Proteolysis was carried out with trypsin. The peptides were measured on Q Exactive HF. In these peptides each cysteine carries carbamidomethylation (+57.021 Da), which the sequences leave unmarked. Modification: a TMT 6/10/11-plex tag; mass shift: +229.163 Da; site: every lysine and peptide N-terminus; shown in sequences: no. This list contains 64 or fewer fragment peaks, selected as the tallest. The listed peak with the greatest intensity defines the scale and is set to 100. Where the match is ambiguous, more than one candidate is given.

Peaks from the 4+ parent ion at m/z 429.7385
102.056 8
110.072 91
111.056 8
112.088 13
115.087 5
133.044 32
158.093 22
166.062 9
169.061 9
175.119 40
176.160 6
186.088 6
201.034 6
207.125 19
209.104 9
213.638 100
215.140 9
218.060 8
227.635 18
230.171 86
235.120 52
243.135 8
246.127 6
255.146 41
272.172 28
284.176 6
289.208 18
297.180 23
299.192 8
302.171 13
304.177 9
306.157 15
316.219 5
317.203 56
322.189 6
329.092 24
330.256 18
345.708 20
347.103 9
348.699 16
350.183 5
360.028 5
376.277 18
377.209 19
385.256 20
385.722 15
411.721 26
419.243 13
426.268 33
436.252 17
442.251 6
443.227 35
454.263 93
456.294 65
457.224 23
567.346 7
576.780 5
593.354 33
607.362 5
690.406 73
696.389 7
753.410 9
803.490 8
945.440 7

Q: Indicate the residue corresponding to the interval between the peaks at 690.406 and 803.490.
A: The difference is 113.084, which corresponds to leucine or isoleucine (L/I), residue mass 113.084.

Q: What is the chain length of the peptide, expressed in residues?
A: 13 residues in total.

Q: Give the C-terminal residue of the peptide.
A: Arginine, symbol R.

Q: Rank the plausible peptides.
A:
- SHLEGCLPHALPR, probability 99%

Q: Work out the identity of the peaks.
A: 102.056 is imm. E | 110.072 is imm. H | 112.088 is imm. R-NH3 | 133.044 is imm. C(cam) | 158.093 is y1-NH3+ | 175.119 is y1+ | 207.125 is int. PH-CO | 209.104 is int. HA | 215.140 is int. LE-CO | 218.060 is int. GC | 227.635 is b2++ | 230.171 is whole tag | 235.120 is int. PH | 243.135 is int. LE | 255.146 is y2-NH3+ | 272.172 is y2+ | 284.176 is b3++ | 289.208 is a1+ | 297.180 is y5++ | 306.157 is int. PHA | 317.203 is b1+ | 322.189 is int. HAL | 329.092 is int. EGC-H2O | 345.708 is y6++ | 347.103 is int. EGC | 348.699 is b4++ | 377.209 is b5++ | 385.256 is y3+ | 419.243 is int. LPHA | 426.268 is a2+ | 436.252 is b2-H2O+ | 454.263 is b2+ | 456.294 is y4+ | 457.224 is b6++ | 567.346 is b3+ | 593.354 is y5+ | 690.406 is y6+ | 696.389 is b4+ | 753.410 is b5+ | 803.490 is y7+

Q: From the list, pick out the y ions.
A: y1, y2, y3, y4, y5, y6 and y7.

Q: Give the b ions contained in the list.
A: b1, b2, b3, b4, b5 and b6.

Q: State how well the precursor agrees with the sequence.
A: The calculated value is m/z 429.7358, and the resulting error is +6.3 ppm.